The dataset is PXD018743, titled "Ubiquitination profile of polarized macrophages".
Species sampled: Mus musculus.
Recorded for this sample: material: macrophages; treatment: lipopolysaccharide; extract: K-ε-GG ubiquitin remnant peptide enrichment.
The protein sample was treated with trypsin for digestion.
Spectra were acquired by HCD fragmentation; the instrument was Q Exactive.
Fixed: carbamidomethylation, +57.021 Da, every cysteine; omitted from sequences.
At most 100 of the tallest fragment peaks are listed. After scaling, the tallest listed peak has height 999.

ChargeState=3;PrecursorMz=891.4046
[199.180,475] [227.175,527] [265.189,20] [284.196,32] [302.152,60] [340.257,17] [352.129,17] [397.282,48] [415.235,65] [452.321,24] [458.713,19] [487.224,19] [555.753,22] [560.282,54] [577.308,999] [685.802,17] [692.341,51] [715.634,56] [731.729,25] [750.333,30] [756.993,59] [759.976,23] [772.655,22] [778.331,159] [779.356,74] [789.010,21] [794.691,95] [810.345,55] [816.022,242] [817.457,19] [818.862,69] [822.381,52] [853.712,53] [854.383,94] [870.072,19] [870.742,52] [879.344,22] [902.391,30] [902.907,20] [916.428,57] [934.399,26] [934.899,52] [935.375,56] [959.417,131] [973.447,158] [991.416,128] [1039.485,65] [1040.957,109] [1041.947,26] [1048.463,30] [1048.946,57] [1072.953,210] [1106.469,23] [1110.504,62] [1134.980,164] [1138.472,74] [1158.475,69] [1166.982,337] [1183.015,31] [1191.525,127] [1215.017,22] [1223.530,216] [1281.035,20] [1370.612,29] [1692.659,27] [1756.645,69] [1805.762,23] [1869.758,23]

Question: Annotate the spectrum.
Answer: 577.308 = y5 | 692.341 = y6 | 779.356 = y7 | 916.428 = y8 | 458.713 = y8^2+ | 973.447 = y9 | 487.224 = y9^2+ | 1110.504 = y10 | 555.753 = y10^2+ | 1370.612 = y12 | 750.333 = y13^2+ | 818.862 = y14^2+ | 854.383 = y15^2+ | 934.399 = y16^2+ | 991.416 = y17^2+ | 1072.953 = y18^2+ | 1138.472 = y19^2+ | 1166.982 = y20^2+ | 1223.530 = y21^2+ | 816.022 = y21^3+ | 853.712 = y22^3+ | 227.175 = b2 | 340.257 = b3 | 397.282 = b4 | 1048.463 = b18^2+ | 560.282 = y5-17 | 810.345 = y14-17^2+ | 822.381 = y15-64^2+ | 959.417 = y17-64^2+ | 1040.957 = y18-64^2+ | 1106.469 = y19-64^2+ | 1134.980 = y20-64^2+ | 1158.475 = y20-17^2+ | 1191.525 = y21-64^2+ | 1215.017 = y21-17^2+ | 199.180 = a2 | 870.072 = prec-64^3+ | 284.196 = int. LIG | 302.152 = int. IGM | 352.129 = int. GMY | 415.235 = int. LIGM | 934.899 = y16^2+ iso1

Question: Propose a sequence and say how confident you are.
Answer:
1. ILIGMYNCAHEM(ox)LHGHSDPSFAR - 90%